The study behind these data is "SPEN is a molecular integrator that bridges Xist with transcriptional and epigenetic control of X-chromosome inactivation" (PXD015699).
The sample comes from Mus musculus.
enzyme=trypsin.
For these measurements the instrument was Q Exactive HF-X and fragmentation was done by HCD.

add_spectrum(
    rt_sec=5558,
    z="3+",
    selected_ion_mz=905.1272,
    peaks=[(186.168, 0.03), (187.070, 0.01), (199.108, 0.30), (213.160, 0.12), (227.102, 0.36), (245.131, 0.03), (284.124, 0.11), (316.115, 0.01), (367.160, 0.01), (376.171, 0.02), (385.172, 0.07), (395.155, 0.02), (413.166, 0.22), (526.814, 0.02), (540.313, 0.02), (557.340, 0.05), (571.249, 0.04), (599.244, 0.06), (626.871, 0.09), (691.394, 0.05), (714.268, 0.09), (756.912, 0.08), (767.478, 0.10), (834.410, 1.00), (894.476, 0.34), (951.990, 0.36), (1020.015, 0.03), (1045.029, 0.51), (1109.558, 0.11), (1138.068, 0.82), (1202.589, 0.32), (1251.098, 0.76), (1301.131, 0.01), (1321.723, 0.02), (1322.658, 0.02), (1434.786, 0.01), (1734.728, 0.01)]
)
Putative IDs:
- IVPEGEWDQFMESLREPLPATLR (confident, 99%)
Calculated mass: 2712.3581 Da | Cleavages seen: 13 of 22 | Neutral mass: 2712.360 Da | Residues the ladder does not order: I1-V2, Q9-F10, S13-L14, R15-E16, P17-L18, P19-R23
Peak identities: int(EG) 187.07 | int(PE-CO) 199.11 | b2 213.16 | int(PE) 227.10 | int(PEG) 284.12 | int(EGE) 316.12 | int(PEGE) 413.17 | y9²⁺ 526.81 | y5-NH3 540.31 | y5 557.34 | int(PEGEW) 599.24 | y11²⁺ 626.87 | y12²⁺ 691.39 | int(PEGEWD) 714.27 | y13²⁺ 756.91 | y7 767.48 | y21³⁺ 834.41 | y15²⁺ 894.48 | y16²⁺ 951.99 | y17²⁺ 1045.03 | y18²⁺ 1109.56 | y19²⁺ 1138.07 | y20²⁺ 1202.59 | y21²⁺ 1251.10